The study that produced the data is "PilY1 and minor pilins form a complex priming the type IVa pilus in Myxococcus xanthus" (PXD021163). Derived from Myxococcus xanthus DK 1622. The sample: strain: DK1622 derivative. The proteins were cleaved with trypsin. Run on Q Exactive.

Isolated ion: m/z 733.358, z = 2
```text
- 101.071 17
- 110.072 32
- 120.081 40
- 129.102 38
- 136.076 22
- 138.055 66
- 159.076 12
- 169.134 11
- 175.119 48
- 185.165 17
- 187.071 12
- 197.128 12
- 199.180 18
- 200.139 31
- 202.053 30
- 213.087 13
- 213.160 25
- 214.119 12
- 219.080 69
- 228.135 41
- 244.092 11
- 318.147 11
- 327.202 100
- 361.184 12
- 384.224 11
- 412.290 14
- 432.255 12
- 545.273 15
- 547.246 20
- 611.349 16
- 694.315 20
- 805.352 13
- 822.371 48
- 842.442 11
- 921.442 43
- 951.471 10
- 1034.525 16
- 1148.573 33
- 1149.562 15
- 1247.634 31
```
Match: AM[Oxidation]VNLVQFGEGER
Estimated confidence: 99%
Formula: C62H100N18O21S
Theoretical neutral mass: 1464.7031 Da
Explained intensity: 68%
Bond coverage: 9 of 12
Species: Myxococcus xanthus
Precursor neutral mass: 1464.701 Da
Stretches of unproven order: A1-M2, G9-E10, G11-E12
Fragment ions:
- immonium Q, 101.071
- immonium F, 120.081
- internal-GE-CO, 159.076
- y1, 175.119
- internal-LV-CO, 185.165
- internal-GE, 187.071
- internal-NL-CO, 200.139
- internal-LV, 213.160
- internal-VN, 214.119
- b2, 219.080
- internal-NL, 228.135
- internal-GEG, 244.092
- b3, 318.147
- internal-VNL, 327.202
- y3, 361.184
- b5, 545.273
- y5, 547.246
- y6, 694.315
- y7-NH3, 805.352
- y7, 822.371
- y8, 921.442
- y9, 1034.525
- y10, 1148.573
- y11, 1247.634